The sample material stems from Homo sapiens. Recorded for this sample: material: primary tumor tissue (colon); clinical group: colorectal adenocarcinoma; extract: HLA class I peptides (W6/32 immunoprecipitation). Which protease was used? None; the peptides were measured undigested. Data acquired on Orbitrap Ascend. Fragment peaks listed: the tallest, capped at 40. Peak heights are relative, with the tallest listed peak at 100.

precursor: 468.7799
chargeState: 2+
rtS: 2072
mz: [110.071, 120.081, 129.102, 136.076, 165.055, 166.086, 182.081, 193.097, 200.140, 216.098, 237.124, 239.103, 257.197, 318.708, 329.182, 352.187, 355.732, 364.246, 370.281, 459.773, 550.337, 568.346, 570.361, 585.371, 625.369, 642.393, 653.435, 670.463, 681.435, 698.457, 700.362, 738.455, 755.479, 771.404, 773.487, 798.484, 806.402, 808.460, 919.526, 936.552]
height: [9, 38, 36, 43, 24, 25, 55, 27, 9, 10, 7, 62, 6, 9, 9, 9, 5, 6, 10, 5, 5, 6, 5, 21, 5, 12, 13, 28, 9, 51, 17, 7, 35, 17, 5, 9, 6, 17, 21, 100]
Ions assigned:
  182.081 y1
  239.103 y2
  352.187 y3
  808.460 y7
  257.197 b2
  370.281 b3
  585.371 b5
  698.457 b6
  755.479 b7
  568.346 b5-NH3
  681.435 b6-NH3
  738.455 b7-NH3
  670.463 a6
  459.773 parent-H2O++
  936.552 parent
  216.098 internal SQ
  329.182 internal ISQ
  136.076 Y immonium
Putative IDs:
1) KKISQLGY (0.98)
Mods: none
Chemical formula: C43H73N11O12
Calculated monoisotopic mass: 935.5440 Da
Precursor error: +1.3 ppm
Matched intensity: 61%
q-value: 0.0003
From protein: Probable ATP-dependent RNA helicase DDX6 (DDX6, P26196)
Residues: 352-359
Taxon: Homo sapiens
Precursor neutral mass: 935.545 Da
Residues the ladder does not order: S4-Q5